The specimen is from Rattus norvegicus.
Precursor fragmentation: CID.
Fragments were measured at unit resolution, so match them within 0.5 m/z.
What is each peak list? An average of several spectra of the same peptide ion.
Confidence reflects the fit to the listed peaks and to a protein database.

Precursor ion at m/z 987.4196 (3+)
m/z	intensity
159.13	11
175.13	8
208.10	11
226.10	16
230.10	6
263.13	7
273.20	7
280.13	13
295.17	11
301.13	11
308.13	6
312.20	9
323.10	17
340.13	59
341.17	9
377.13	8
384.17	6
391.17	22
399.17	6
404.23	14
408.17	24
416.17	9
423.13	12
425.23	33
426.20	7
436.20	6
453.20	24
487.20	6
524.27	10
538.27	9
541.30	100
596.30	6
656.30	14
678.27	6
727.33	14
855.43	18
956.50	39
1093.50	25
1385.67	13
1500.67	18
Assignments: 175.13 y1 +R, 404.23 y4 +SAA, 541.30 y5 +H, 656.30 y6 +D, 727.33 y7 +A, 855.43 y8 +Q, 956.50 y9 +T, 1093.50 y10 +H, 1385.67 y12 +EY, 1500.67 y13 +D, 226.10 b2 +Q[Gln->pyro-Glu]N, 340.13 b3 +N, 453.20 b4 +I, 524.27 y5-NH3, 208.10 b2-H2O, 323.10 b3-NH3, 436.20 b4-NH3, 312.20 a3, 425.23 a4, 159.13 immonium W
Leading candidate: Q[Gln->pyro-Glu]NNIC[Carbamidomethyl]FDNWWVDEYHTQADHSAAR (prob. 99%)
Modifications: cyclisation to pyroglutamate on Q1 and carbamidomethylation on C5
Calculated monoisotopic mass: 2959.2369 Da
Explained intensity: 70%
From protein: Alpha-1-macroglobulin (A1m, Q63041)
Residues: 426-449
Order not shown by the fragments: Q1-N2, C5-V11, E13-Y14, S21-A23